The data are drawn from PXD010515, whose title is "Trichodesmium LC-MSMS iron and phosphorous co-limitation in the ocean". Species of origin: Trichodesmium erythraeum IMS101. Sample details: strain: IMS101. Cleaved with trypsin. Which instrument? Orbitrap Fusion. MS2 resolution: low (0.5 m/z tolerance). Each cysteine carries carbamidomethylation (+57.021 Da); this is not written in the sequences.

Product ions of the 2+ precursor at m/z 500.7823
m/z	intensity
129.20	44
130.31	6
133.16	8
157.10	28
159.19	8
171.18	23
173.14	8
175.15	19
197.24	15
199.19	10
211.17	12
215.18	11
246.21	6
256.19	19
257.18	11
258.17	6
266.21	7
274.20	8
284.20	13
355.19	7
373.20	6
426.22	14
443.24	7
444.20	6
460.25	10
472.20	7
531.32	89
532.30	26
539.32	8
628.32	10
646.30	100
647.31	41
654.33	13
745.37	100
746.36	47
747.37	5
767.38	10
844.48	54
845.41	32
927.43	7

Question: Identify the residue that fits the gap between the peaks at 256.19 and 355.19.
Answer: They sit 99.00 apart, and that matches valine (V) (residue mass 99.07).

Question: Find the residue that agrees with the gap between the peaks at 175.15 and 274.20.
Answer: The separation is 99.05, consistent with valine (V) at residue mass 99.07.

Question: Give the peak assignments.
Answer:
175.15 → y1+
274.20 → y2+
460.25 → y3+
531.32 → y4+
266.21 → y4++
646.30 → y5+
745.37 → y6+
373.20 → y6++
844.48 → y7+
472.20 → y8++
157.10 → b2+
256.19 → b3+
355.19 → b4+
443.24 → y3-NH3+
628.32 → y5-H2O+
129.20 → a2+
159.19 → imm. W
532.30 → y4+ isotope
647.31 → y5+ isotope
746.36 → y6+ isotope
845.41 → y7+ isotope

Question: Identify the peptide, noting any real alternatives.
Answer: GVVVDAWVR (0.99)